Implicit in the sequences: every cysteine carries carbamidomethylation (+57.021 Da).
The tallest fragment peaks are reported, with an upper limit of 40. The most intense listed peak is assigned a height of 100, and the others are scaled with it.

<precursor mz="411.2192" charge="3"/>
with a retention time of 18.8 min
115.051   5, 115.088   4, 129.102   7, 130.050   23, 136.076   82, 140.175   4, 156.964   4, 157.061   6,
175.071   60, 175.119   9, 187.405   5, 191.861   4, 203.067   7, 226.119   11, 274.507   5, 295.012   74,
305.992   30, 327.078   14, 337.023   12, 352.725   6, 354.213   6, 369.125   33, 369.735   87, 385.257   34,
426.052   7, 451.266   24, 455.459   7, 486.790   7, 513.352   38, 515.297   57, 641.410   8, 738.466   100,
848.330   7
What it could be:
1) N(deam)SGAYPQKPLR (prob. 0.99)
Mods: deamidation on N1; Formula: C54H86N16O17; Mass error: +0.1 ppm; Share of listed intensity explained: 67%; Cleavages seen: 8 of 10; Protein's organism: Homo sapiens; Observed mass: 1230.636 Da; Order not fixed by the main ion series: N1-S2, P9-L10
Assignments:
* 136.076 = Imm-Y
* 175.071 = a(2)
* 175.119 = y(1)
* 203.067 = b(2)
* 226.119 = internal PQ
* 354.213 = internal PQK
* 369.735 = y(6)++
* 385.257 = y(3)
* 451.266 = y(7)++
* 486.790 = y(8)++
* 513.352 = y(4)
* 515.297 = y(9)++
* 641.410 = y(5)
* 738.466 = y(6)

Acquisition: The sample was obtained from Homo sapiens. Peptides were fragmented with HCD.